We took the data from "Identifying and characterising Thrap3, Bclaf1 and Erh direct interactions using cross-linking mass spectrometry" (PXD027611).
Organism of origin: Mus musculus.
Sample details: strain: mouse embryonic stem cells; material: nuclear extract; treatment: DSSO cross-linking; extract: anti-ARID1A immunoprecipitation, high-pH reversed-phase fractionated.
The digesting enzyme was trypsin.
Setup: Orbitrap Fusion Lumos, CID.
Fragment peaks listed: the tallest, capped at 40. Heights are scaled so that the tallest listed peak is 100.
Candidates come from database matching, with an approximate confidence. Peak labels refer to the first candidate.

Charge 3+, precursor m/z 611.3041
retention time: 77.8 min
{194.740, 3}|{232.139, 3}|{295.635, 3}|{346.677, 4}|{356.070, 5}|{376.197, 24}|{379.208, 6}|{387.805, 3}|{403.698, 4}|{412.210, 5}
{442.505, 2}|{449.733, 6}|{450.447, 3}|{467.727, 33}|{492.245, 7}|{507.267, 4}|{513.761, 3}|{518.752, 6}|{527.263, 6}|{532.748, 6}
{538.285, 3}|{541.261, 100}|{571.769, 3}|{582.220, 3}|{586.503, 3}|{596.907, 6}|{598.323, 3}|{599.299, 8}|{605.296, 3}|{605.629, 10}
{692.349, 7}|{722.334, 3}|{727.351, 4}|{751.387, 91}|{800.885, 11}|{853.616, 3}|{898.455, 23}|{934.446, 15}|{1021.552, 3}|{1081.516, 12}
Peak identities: -
Plausible peptides: unknown
Precursor neutral mass: 1830.890 Da